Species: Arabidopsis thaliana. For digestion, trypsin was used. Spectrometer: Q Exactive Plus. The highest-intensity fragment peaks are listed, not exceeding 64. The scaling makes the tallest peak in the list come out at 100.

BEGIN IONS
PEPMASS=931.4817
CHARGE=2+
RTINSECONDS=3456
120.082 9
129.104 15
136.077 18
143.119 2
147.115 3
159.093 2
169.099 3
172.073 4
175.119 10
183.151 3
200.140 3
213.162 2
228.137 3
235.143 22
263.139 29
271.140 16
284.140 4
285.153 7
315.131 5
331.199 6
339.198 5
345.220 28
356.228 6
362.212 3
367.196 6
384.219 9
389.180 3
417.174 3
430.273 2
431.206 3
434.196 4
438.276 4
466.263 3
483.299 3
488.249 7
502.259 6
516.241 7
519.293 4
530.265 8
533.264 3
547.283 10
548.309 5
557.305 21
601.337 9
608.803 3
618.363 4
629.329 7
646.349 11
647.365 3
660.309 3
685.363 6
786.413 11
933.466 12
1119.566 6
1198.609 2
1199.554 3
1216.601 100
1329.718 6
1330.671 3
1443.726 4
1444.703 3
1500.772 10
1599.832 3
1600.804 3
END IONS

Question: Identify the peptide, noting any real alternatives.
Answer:
1. VYVGNLPWFTQPDGLR (prob. 0.99)

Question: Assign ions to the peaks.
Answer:
175.119	y1
345.220	y3
557.305	y5
685.363	y6
786.413	y7
933.466	y8
1119.566	y9
1216.601	y10
608.803	y10(2+)
1329.718	y11
1443.726	y12
1500.772	y13
1599.832	y14
263.139	b2
362.212	b3
533.264	b5
646.349	b6
1198.609	y10-H2O
516.241	b5-NH3
629.329	b6-NH3
235.143	a2
618.363	a6
172.073	internal GN
271.140	internal VGN
284.140	internal PW
285.153	internal GNL
431.206	internal PWF
660.309	internal PWFTQ
120.082	Imm-F
136.077	Imm-Y
159.093	Imm-W

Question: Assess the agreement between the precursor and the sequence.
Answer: Theoretical m/z 931.4834; mass error -1.8 ppm.

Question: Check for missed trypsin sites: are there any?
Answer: Zero.